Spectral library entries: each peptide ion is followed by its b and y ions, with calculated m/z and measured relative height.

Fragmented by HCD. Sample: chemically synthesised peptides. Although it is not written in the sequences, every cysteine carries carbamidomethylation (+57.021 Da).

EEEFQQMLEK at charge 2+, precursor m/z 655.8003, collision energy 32
147.113;0.632 y1
259.092;0.515 b2
388.135;0.132 b3
389.239;0.809 y3
462.236;0.088 y7(2+)
520.280;0.971 y4
648.339;0.956 y5
776.397;0.882 y6
923.466;1.000 y7
1052.508;0.676 y8
1181.551;0.044 y9

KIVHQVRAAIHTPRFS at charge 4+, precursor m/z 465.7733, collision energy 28
106.050;0.067 y1
242.186;0.067 b2
253.640;0.067 y4(2+)
304.164;0.133 y5(2+)
372.693;0.100 y6(2+)
418.591;0.333 b11(3+)
431.275;0.067 b7(2+)
452.274;0.333 b12(3+)
502.312;0.100 b9(2+)
506.272;0.933 y4
507.280;0.700 y13(3+)
540.302;1.000 y14(3+)
558.854;0.500 b10(2+)
577.997;0.767 y15(3+)
578.323;0.733 y10(2+)
607.320;0.333 y5
627.383;0.233 b11(2+)
691.886;0.133 y12(2+)
744.379;0.033 y6
760.416;0.067 y13(2+)

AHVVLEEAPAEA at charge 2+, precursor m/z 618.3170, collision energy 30
209.103;0.140 b2
219.098;0.150 y2
290.135;0.060 y3
308.172;0.310 b3
387.187;0.770 y4
389.708;0.070 b7(2+)
407.240;0.280 b4
425.227;0.120 b8(2+)
458.225;0.100 y5
473.753;0.110 b9(2+)
509.272;0.010 b10(2+)
520.324;0.220 b5
573.793;0.020 b11(2+)
649.367;0.200 b6
778.409;0.450 b7
849.446;1.000 b8
946.499;0.030 b9
1017.536;0.130 b10

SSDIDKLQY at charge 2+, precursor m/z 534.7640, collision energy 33
175.071;0.880 b2
182.081;0.870 y1
290.098;1.000 b3
310.140;0.210 y2
390.219;0.030 y6(2+)
403.182;0.150 b4
423.224;0.110 y3
444.227;0.020 b8(2+)
518.209;0.170 b5
551.319;0.210 y4
646.304;0.100 b6
666.346;0.690 y5
759.388;0.290 b7
779.430;0.240 y6
887.447;0.130 b8
894.457;0.260 y7
981.489;0.030 y8

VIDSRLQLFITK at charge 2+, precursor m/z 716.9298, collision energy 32
147.113;0.430 y1
213.160;0.120 b2
248.160;1.000 y2
328.187;0.030 b3
361.245;0.240 y3
406.735;0.130 b7(2+)
463.277;0.180 b8(2+)
508.313;0.150 y4
536.811;0.090 b9(2+)
553.340;0.640 y9(2+)
571.320;0.060 b5
593.353;0.010 b10(2+)
610.854;0.070 y10(2+)
621.397;0.060 y5
643.877;0.060 b11(2+)
667.396;0.080 y11(2+)
684.404;0.050 b6
749.456;0.020 y6
812.462;0.230 b7
862.540;0.030 y7
925.547;0.480 b8
1072.615;0.750 b9
1105.673;0.020 y9
1185.699;0.480 b10
1220.700;0.120 y10
1286.747;0.150 b11
1333.784;0.020 y11